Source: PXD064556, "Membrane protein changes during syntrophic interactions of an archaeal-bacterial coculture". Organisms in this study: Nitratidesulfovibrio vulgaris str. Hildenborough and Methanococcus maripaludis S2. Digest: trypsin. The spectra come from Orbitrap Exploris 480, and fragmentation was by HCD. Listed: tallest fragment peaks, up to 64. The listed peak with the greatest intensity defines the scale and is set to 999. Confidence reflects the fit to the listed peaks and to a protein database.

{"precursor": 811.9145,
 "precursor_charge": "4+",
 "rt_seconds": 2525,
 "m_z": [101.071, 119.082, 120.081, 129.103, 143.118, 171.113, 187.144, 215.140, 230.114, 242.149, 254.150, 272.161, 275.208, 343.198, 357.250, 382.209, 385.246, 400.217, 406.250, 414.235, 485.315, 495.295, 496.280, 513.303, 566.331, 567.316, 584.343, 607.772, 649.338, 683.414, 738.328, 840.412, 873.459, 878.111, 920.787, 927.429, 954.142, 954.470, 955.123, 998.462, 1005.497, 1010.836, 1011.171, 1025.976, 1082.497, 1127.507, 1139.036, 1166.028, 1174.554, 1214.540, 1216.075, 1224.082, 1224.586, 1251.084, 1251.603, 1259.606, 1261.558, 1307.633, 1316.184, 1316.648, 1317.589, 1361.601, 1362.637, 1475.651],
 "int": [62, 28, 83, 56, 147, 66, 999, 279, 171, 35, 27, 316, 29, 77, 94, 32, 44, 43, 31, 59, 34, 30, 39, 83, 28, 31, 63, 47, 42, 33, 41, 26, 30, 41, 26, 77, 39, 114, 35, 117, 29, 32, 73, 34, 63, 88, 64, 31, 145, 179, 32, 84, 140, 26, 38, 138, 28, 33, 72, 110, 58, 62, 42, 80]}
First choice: TLGITQLAVAINKMDTVNFSEADYNEMKK
Match confidence: highly likely, 95%
PTMs: none | Theoretical neutral mass: 3243.6156 Da | Precursor mass error: +4.1 ppm | Intensity explained: 81% | Source protein: Elongation factor 1-alpha (tuf, Q6LXI1) | Protein positions: 138-166 | Observed mass: 3243.629 Da | Order not fixed by the main ion series: T1-L2, T5-L7, N12-V17, D23-Y24, N25-E26
Matched peaks: 101.071 (Q immonium), 120.081 (F immonium), 129.103 (y1-H2O), 143.118 (LG-CO internal), 171.113 (LG internal), 187.144 (a2), 215.140 (b2), 230.114 (TQ internal), 242.149 (QL internal), 254.150 (b3-H2O), 272.161 (b3), 275.208 (y2), 343.198 (ITQ internal), 357.250 (a4), 385.246 (b4), 400.217 (GITQ internal), 406.250 (y3), 414.235 (TQLA internal), 607.772 (y10 2+), 649.338 (y5), 738.328 (y12 2+), 927.429 (y7), 954.142 (y25 3+), 954.470 (y25 3+ 13C), 998.462 (y8), 1010.836 (y27 3+), 1011.171 (y27 3+ 13C), 1082.497 (y18 2+), 1127.507 (y9), 1139.036 (y19 2+), 1166.028 (y20-NH3 2+), 1174.554 (y20 2+), 1214.540 (y10), 1224.082 (y21 2+), 1224.586 (y21 2+ 13C), 1251.084 (y22-NH3 2+), 1259.606 (y22 2+), 1307.633 (y23-NH3 2+), 1361.601 (y11), 1475.651 (y12)